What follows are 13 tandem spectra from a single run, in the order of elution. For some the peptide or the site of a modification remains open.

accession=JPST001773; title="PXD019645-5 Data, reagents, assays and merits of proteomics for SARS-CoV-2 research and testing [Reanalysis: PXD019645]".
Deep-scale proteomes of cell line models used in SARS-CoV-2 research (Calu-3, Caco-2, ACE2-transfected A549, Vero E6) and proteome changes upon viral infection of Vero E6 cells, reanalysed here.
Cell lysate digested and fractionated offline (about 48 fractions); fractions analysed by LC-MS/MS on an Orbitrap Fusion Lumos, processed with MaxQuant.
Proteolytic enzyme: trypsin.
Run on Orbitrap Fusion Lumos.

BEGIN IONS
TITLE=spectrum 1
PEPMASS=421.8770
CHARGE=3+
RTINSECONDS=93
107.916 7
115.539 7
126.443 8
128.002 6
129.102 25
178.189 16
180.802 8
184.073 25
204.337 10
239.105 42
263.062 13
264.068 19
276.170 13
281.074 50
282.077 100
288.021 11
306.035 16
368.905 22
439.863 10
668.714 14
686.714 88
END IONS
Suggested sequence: unknown

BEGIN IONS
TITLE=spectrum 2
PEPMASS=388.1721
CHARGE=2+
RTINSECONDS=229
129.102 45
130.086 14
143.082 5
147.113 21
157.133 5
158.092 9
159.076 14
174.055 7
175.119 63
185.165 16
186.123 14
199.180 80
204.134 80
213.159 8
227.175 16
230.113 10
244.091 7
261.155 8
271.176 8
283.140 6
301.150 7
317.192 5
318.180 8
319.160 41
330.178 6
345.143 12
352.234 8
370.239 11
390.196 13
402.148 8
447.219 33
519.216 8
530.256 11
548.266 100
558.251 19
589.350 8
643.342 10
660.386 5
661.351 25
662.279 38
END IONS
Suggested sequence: no peptide assigned

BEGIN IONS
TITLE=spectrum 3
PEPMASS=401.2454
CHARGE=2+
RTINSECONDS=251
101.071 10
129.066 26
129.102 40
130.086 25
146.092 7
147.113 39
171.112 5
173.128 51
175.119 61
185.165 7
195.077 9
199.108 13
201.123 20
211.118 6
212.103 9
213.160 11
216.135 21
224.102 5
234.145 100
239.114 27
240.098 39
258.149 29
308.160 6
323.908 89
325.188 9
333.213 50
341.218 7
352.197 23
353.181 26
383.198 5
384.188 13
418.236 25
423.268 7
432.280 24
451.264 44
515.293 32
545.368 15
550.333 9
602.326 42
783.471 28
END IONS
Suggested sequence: QQLVVSK (95%)
Mods: none
Identified fragments: y2 = 234.145, y3 = 333.213, b4-H2O = 451.264, y1-H2O = 129.102, y1 = 147.113, b2-NH3 = 240.098, b2-H2O = 239.114, b3-NH3 = 353.181, y1-NH3 = 130.086, y4 = 432.280, b3-H2O = 352.197, y2-H2O = 216.135, y5 = 545.368, LV internal = 213.160, a1 = 101.071, b5-H2O = 550.333, LV-CO internal = 185.165, QLV internal = 341.218

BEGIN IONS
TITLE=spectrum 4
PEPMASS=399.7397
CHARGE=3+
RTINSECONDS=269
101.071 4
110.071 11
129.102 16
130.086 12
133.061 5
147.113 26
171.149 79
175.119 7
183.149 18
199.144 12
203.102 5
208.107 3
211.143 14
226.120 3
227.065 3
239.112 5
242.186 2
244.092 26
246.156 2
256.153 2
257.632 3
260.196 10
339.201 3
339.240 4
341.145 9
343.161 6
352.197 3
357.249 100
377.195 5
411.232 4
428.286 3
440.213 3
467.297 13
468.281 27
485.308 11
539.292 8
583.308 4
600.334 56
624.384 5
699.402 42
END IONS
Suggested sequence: unidentified

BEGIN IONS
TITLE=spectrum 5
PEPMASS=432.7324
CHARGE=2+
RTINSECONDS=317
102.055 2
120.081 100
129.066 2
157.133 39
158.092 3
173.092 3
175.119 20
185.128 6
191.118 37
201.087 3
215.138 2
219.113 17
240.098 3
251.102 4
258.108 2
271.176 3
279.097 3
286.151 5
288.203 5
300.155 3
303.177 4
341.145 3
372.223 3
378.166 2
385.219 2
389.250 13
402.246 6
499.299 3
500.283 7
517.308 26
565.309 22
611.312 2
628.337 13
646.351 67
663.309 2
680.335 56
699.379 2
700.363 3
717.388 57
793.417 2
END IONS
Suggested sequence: FAEQTLR (98%)
Mods: none
Identified fragments: imm. F = 120.081, y5 = 646.351, y6 = 717.388, a2 = 191.118, y4 = 517.308, y1 = 175.119, b2 = 219.113, y5-H2O = 628.337, y3 = 389.250, y4-NH3 = 500.283, y2 = 288.203, y6-NH3 = 700.363, EQ-H2O internal = 240.098, y4-H2O = 499.299, AE internal = 201.087, y3-NH3 = 372.223, y2-NH3 = 271.176, y1-NH3 = 158.092, AE-CO internal = 173.092, y6-H2O = 699.379, imm. E = 102.055, TL internal = 215.138, EQ internal = 258.108

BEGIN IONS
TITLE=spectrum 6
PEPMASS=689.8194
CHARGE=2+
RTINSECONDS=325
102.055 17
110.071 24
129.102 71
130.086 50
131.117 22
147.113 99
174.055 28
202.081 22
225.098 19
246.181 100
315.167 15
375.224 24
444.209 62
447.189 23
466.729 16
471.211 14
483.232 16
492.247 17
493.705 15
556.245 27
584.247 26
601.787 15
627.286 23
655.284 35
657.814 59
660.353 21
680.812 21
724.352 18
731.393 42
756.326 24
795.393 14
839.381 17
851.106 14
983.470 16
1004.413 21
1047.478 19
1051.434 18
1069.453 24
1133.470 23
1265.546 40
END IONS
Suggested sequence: unknown

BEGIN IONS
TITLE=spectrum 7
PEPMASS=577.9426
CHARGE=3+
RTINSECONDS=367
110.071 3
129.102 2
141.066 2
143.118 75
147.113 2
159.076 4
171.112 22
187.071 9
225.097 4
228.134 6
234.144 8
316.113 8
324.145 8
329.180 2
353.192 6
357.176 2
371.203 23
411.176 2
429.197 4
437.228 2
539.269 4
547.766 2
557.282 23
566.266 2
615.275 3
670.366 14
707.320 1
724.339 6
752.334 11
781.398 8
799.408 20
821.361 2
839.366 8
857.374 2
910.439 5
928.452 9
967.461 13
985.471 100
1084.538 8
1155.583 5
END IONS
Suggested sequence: no peptide assigned

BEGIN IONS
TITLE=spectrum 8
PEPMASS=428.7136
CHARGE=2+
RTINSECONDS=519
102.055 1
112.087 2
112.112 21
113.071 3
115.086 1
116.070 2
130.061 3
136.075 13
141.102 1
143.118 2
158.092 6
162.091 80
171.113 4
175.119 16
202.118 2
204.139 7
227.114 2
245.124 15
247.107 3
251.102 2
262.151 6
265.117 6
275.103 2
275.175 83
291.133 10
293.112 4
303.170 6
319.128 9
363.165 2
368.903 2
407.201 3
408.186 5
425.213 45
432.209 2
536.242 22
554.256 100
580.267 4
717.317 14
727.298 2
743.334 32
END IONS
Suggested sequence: unassigned

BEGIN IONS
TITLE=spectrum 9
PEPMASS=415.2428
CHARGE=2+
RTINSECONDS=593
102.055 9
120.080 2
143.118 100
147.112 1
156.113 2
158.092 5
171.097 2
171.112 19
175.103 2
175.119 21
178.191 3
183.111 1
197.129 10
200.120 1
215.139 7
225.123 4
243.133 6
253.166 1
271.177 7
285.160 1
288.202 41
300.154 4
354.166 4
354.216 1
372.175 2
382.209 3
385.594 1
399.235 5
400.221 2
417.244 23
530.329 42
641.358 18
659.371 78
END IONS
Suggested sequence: unassigned

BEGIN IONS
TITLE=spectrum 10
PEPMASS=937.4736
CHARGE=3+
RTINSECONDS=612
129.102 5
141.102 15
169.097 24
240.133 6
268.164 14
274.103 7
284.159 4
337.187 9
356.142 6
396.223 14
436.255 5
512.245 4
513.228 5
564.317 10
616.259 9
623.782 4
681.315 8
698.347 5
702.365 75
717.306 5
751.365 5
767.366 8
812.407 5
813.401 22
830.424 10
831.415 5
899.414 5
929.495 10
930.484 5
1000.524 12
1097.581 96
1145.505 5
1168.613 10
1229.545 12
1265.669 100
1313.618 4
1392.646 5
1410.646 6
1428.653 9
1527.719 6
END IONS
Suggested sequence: no peptide assigned

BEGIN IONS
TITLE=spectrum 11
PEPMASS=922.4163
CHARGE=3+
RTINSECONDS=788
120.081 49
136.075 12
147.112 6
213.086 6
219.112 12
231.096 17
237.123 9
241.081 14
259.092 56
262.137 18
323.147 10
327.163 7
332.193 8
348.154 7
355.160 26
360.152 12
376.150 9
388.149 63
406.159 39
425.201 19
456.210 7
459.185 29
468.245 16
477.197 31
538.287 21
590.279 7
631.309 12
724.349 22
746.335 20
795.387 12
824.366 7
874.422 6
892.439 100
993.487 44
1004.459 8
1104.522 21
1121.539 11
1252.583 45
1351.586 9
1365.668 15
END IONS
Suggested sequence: no reliable match

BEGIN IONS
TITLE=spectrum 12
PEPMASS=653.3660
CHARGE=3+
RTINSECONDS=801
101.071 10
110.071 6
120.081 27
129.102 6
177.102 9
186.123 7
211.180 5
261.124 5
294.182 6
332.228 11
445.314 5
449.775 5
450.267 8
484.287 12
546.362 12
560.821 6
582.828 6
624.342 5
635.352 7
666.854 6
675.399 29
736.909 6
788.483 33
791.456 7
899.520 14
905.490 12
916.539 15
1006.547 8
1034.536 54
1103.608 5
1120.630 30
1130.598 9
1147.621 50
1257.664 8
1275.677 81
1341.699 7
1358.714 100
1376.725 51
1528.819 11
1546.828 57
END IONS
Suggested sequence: no confident match

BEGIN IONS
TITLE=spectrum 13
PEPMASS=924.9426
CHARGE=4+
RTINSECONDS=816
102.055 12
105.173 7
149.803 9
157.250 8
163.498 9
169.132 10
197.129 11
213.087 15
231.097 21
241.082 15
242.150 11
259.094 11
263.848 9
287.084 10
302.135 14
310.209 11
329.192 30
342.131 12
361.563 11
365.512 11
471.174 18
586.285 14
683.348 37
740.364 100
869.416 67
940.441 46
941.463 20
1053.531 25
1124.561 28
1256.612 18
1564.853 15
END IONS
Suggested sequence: unidentified